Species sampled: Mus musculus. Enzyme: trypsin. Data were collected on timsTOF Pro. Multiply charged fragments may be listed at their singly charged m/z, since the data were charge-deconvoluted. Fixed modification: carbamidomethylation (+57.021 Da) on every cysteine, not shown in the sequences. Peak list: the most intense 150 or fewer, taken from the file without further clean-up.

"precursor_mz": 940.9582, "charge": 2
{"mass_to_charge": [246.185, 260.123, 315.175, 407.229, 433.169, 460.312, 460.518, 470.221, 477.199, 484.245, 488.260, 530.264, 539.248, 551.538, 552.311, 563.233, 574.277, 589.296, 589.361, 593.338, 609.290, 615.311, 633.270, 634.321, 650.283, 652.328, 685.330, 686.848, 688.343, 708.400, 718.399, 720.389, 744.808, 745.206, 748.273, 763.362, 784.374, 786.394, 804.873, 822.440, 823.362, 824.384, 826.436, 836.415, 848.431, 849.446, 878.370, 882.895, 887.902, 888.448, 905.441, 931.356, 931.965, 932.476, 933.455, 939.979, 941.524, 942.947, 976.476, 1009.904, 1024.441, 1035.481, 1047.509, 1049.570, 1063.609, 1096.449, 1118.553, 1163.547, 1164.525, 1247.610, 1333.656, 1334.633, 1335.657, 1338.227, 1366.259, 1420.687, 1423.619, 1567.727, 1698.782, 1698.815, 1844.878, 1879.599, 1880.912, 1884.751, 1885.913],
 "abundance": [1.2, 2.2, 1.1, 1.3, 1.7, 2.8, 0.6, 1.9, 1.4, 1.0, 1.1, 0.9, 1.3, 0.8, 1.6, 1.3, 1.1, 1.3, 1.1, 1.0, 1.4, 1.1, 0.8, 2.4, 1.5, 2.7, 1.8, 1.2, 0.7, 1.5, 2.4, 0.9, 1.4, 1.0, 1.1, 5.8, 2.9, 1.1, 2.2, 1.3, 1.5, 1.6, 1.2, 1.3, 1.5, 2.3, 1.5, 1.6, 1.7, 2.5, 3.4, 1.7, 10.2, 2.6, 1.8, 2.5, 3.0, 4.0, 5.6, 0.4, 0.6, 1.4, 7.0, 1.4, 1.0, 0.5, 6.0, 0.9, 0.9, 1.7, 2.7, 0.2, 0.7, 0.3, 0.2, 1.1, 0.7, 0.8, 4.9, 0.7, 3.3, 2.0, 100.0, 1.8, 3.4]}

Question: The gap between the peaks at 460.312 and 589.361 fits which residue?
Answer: Between the peaks lies a gap of 129.049, matching glutamate (E), for which the residue mass is 129.043.

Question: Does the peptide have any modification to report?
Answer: Yes (hydroxyisobutyrylation on K14).

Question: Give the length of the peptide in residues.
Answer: A total of 16 residues.

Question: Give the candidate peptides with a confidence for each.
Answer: LAEFSSQAAEEEEK(hib)VK 0.85

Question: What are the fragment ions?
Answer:
  246.185 y2
  460.312 y3
  530.264 b5-H2O
  589.361 y4
  718.399 y5
  763.362 b7
  784.374 y13++
  905.441 b9
  931.965 prec-H2O++
  976.476 y7
  1047.509 y8
  1118.553 y9
  1333.656 y11
  1420.687 y12
  1567.727 y13
  1880.912 prec

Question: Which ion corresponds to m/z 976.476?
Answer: At m/z 976.476 the ion is y7, which denotes the last 7 residues (EEEEKVK), charge 1+.